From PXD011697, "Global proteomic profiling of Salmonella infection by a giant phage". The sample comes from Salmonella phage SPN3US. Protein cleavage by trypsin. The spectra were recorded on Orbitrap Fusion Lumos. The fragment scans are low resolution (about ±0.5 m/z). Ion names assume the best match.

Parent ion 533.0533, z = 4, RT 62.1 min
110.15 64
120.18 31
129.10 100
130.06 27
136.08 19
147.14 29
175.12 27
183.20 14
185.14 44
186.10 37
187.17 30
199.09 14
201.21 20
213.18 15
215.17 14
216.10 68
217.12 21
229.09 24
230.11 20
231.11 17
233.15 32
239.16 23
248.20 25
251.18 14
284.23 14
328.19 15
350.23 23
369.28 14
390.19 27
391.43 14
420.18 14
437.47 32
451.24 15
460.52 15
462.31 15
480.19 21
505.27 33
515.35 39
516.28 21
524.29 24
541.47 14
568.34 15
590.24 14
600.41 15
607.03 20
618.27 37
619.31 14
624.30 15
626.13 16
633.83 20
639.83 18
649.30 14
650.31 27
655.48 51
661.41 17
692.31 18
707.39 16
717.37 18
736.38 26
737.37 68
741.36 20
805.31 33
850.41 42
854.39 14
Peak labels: 147.14: y1 +K, 248.20: y2 +T, 390.19: y4 +AA, 505.27: y5 +D, 618.27: y6 +I, 717.37: y7 +V, 854.39: y8 +H, 541.47: y10^2+ +VQ, 607.03: y11^2+ +M, 655.48: y12^2+ +P, 437.47: y12^3+, 213.18: b2 +VL, 350.23: b3 +H, 451.24: b4 +T, 707.39: b13^2+, 129.10: y1-H2O, 185.14: a2, 110.15: imm(H), 619.31: y6 M+1
Suggested sequence: VLHTLAGKPMVQHVIDAATK (confidence 0.99)
Mods: none
Chemical formula: C95H161N27O26S
Calculated monoisotopic mass: 2128.1827 Da
Error: +0.7 ppm
Share of listed intensity explained: 36%
Neutral mass: 2128.184 Da
Residues the ladder does not order: V1-L2, L5-K8, V11-Q12